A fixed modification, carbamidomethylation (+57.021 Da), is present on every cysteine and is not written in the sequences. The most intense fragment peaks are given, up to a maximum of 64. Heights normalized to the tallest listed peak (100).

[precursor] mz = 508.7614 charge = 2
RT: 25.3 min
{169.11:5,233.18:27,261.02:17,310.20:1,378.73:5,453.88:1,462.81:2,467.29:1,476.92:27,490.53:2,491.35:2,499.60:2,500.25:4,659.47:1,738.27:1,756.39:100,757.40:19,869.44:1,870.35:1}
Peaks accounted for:
m/z 310.20: y2 +YK
m/z 756.39: y6
m/z 378.73: y6 2+
m/z 261.02: b2 +M[Oxidation]L
m/z 870.35: b7
m/z 233.18: a2
m/z 499.60: precursor-H2O 2+
m/z 757.40: y6 isotope
Rank 1: M[Oxidation]LPSYVYK (very strong)
Modified residues: oxidation on M1; Molecular formula: C48H73N9O13S; Calculated monoisotopic mass: 1015.5049 Da; Precursor error: +3.3 ppm; Matched intensity: 79%; Backbone bonds with an ion: 3 of 7; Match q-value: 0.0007; Neutral mass: 1015.508 Da

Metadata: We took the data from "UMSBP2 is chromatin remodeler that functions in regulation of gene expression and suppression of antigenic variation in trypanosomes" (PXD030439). The sample analysed here came from Trypanosoma brucei. Sample details: material: cell lysate; treatment: affinity pull-down with TbUMSBP2 bait; extract: high-salt eluate, SDS-PAGE gel band, tryptic digest. The peptides result from digestion with trypsin. Spectra were recorded on LTQ Orbitrap using CID fragmentation. Fragments were measured at unit resolution, so match them within 0.5 m/z.